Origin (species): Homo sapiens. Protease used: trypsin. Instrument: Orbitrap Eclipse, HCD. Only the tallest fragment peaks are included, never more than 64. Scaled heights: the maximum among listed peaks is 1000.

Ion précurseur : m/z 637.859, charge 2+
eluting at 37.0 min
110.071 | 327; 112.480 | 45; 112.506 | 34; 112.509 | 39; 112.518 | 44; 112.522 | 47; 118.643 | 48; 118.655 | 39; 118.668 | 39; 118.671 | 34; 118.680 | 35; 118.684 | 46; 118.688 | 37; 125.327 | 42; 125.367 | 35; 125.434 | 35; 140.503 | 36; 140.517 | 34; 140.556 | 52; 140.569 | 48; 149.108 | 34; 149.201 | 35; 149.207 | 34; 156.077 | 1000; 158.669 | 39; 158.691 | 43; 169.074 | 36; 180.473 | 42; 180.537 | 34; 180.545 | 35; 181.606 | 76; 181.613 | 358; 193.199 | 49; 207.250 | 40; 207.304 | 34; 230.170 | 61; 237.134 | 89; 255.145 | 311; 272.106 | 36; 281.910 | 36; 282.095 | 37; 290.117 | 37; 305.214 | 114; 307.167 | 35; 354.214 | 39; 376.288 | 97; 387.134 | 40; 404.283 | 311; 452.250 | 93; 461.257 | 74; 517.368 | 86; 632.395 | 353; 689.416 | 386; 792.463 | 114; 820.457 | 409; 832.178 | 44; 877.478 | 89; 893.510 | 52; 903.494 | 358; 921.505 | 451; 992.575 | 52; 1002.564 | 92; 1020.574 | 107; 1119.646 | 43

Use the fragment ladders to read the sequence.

Given a precursor m/z of 637.859 and a charge of 2+, the neutral mass equals 1273.703 Da.

The y series goes from the C-terminus, and its starting value is water plus a proton (19.018):
y1 156.077: +137.059 = H
y2 255.145: +99.068 = V
y3 354.214: +99.069 = V
What remains between the final y ion and the whole peptide (MH+)? 920.50 = an open gap

From a start of one proton (1.007), the b ions read from the N-terminal end:
b1 404.283: +403.276 = V with the terminal +304.21
b2 517.368: +113.085 = L/I
b3 632.395: +115.027 = D
b4 689.416: +57.021 = G
b5 820.457: +131.041 = M
b6 921.505: +101.048 = T
b7 1020.574: +99.069 = V
b8 1119.646: +99.072 = V
Mass difference, last b ion to MH+ minus H2O: 137.05 = H

Calculated mass 1273.702 Da; matched peptide (tmtpro)-VIDGMTVVH. These steps cannot tell L from I.

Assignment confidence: near certain, 99%
Marked peaks: 110.071 imm H | 156.077 y(1) | 237.134 y(2)-H2O | 255.145 y(2) | 272.106 int. GMT-H2O | 290.117 int. GMT | 305.214 whole tag | 354.214 y(3) | 376.288 a(1) | 404.283 b(1) | 517.368 b(2) | 632.395 b(3) | 689.416 b(4) | 792.463 a(5) | 820.457 b(5) | 893.510 a(6) | 903.494 b(6)-H2O | 921.505 b(6) | 992.575 a(7) | 1002.564 b(7)-H2O | 1020.574 b(7) | 1119.646 b(8)